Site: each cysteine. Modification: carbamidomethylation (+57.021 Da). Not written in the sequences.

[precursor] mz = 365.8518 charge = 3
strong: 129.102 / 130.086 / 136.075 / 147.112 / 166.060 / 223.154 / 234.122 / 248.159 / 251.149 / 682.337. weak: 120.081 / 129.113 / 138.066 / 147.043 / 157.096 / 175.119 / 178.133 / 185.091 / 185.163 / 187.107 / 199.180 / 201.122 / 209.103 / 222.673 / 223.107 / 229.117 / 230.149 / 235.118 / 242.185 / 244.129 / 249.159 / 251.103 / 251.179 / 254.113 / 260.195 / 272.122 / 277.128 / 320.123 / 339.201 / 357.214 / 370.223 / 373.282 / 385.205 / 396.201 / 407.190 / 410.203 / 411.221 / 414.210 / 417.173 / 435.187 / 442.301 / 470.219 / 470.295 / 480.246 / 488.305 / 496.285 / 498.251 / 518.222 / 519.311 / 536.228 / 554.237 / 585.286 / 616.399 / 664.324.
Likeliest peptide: YLHPSSYTK
Estimated probability: 99%
Mods: none
Precursor error: -5.5 ppm
Explained intensity: 69%
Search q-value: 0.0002
Protein's organism: Mus musculus
Neutral mass: 1094.534 Da
Order not fixed by the main ion series: Y1-L2
Ion assignments:
- 136.075: Imm-Y
- 129.102: y1-H2O+
- 251.149: int LH
- 682.337: y6+
- 147.112: y1+
- 130.086: y1-NH3+
- 223.154: int LH-CO
- 248.159: y2+
- 585.286: y5+
- 254.113: int PSS-H2O
- 414.210: b3+
- 498.251: y4+
- 272.122: int PSS
- 235.118: int HP
- 411.221: y3+
- 230.149: y2-H2O+
- 664.324: y6-H2O+
- 157.096: int PS-CO
- 223.107: int SY-CO
- 249.159: a2+
- 396.201: b3-H2O+
- 435.187: int PSSY
- 410.203: y7++
- 480.246: y4-H2O+
- 185.091: int PS
- 536.228: int PSSYT
- 251.103: int SY

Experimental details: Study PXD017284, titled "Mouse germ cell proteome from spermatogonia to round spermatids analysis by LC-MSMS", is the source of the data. The sample originates from Mus musculus. The sample: material: male germ cells; fraction: fraction 4. The digestion used trypsin. Instrument: Q Exactive HF; fragmentation: HCD.